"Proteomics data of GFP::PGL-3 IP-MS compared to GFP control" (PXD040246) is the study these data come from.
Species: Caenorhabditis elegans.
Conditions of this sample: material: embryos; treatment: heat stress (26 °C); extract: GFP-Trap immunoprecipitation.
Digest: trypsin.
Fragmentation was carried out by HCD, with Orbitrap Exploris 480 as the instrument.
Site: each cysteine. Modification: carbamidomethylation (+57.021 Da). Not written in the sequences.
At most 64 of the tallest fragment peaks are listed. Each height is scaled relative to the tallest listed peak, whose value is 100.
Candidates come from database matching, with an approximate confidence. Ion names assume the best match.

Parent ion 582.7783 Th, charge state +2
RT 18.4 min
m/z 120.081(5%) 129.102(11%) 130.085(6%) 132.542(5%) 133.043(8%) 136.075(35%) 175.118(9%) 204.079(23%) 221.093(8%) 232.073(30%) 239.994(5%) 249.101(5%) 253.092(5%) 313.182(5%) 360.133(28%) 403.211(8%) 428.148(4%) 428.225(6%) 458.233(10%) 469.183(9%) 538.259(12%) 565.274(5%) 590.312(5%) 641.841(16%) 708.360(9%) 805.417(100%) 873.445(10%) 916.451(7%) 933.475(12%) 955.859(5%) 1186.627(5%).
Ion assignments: y1 +R 175.118, y4 +AYE 538.259, y6 +AV 708.360, y7 +P 805.417, y7^2+ 403.211, y8 +Q 933.475, b2 +CA 232.073, b3 +Q 360.133, y8-17 916.451, y8-18^2+ 458.233, a1 133.043, a2 204.079, Y immonium 136.075
Proposed peptide: CAQPAVAYER
Reliability: secure, 99%
Mods: only the fixed ones
Mass error: +2.3 ppm
Bond coverage: 5 of 9
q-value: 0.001